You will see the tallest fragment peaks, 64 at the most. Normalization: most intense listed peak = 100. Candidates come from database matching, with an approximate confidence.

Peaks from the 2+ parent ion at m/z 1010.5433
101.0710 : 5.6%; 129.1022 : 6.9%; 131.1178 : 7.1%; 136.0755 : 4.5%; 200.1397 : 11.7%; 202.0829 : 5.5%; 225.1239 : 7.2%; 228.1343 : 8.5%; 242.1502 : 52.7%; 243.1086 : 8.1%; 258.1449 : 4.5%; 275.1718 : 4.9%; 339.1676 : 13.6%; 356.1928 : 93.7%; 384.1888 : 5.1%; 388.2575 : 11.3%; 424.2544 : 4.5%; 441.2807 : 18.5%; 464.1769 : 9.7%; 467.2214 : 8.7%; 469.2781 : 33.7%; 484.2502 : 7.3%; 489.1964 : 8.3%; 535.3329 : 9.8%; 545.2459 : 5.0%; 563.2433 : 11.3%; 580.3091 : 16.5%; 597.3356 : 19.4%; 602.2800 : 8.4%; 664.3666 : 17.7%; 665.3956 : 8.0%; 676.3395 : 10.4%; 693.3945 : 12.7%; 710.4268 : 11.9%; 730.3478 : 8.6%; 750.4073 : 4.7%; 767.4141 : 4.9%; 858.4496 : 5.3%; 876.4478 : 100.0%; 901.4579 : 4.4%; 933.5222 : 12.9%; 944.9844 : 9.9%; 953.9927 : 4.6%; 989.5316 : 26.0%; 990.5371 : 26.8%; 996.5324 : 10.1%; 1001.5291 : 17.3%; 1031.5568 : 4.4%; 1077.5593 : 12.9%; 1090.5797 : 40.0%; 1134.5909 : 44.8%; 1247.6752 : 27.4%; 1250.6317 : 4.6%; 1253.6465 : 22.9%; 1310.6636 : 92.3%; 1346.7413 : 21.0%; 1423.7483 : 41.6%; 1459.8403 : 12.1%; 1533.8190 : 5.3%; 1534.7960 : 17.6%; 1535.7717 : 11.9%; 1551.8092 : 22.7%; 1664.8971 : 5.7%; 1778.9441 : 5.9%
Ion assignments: Q immonium at 101.0710; y1-18 at 129.1022; Y immonium at 136.0755; int(NI-28) at 200.1397; b2-17 at 225.1239; int(NI) at 228.1343; b2 at 242.1502; int(QN) at 243.1086; y2-17 at 258.1449; y2 at 275.1718; b3-17 at 339.1676; b3 at 356.1928; y3 at 388.2575; a4 at 441.2807; b4 at 469.2781; int(QNIQ) at 484.2502; int(PDEF) at 489.1964; b5-17 at 580.3091; b5 at 597.3356; int(PDEFL) at 602.2800; y5 at 664.3666; b6-17 at 693.3945; b6 at 710.4268; b7-17 at 750.4073; y7 at 876.4478; y16^2 at 953.9927; y8 at 989.5316; y8 iso1 at 990.5371; prec-18^2 at 1001.5291; b9 at 1031.5568; y9 at 1090.5797; y10 at 1253.6465; y11 at 1310.6636; y12 at 1423.7483; y13-17 at 1534.7960; y13 at 1551.8092; y14 at 1664.8971; y15 at 1778.9441
Proposed peptides:
* IQNIQLGYTLPDEFLQK	0.99
Mods: none
Calculated mass: 2019.0677 Da
Precursor error: +2.2 ppm
Cleavages seen: 13 of 16
Source protein: TonB-dependent receptor plug (Celly_3253, F0RF54)
Species: Cellulophaga lytica
Order not fixed by the main ion series: P11-D12, E13-F14, Q16-K17

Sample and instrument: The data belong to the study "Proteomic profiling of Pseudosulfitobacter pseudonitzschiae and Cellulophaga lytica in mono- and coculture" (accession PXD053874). The study's record names Cellulophaga lytica and Pseudosulfitobacter pseudonitzschiae. Conditions of this sample: material: cells from agar colonies; medium: RMAR agar (1.2% agar). Enzyme: trypsin. Instrument used: Orbitrap Exploris 480. Fragmentation used: HCD.